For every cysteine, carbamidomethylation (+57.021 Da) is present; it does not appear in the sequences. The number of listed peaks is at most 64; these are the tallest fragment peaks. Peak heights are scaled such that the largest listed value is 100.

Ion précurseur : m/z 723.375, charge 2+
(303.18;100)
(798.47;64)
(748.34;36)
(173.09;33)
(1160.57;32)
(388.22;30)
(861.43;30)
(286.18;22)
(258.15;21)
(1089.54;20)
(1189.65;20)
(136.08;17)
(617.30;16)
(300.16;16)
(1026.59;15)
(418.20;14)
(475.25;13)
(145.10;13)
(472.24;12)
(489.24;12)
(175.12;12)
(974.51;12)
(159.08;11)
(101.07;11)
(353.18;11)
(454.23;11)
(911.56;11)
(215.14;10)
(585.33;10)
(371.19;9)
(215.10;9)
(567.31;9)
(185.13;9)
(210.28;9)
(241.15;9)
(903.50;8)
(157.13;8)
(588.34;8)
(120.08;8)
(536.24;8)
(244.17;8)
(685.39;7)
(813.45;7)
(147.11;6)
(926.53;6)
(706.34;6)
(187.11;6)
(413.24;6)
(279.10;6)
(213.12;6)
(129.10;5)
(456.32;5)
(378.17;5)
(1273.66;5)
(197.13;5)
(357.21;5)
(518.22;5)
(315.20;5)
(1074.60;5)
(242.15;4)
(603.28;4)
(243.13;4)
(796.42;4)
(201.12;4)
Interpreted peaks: y1 +R 175.12 | y2 +Q 303.18 | y3 +N[Deamidated] 418.20 | y4 +A 489.24 | y5 +Q 617.30 | y6 +M 748.34 | y7 +L 861.43 | y8 +L 974.51 | y9 +D 1089.54 | y10 +A 1160.57 | y11 +I 1273.66 | b2 +TA 173.09 | b3 +I 286.18 | b4 +A 357.21 | b5 +D 472.24 | b6 +L 585.33 | b5-H2O 454.23 | b6-H2O 567.31 | a2 145.10 | AI-CO internal 157.13 | AI internal 185.13 | IAD internal 300.16 | AIAD internal 371.19 | IADL internal 413.24 | Imm-Q 101.07
Best candidate: TAIADLLMQAN[Deamidated]QR
Match confidence: 0.98
PTMs: deamidation on N11
Elemental formula: C60H104N18O21S
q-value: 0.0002
Species: Synechocystis sp.
Observed mass: 1444.735 Da
Order not fixed by the main ion series: T1-A2

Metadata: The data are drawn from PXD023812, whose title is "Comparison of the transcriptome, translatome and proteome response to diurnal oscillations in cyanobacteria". Source species: Synechocystis sp. PCC 6803 substr. GT-I. Recorded for this sample: strain: PCC 6803 substrain GT-I; material: cells; medium: BG-11; setting: turbidostat photobioreactor, artificial day-night light regime, 7% CO2. Proteolysis: trypsin. Acquired on Q Exactive HF with HCD.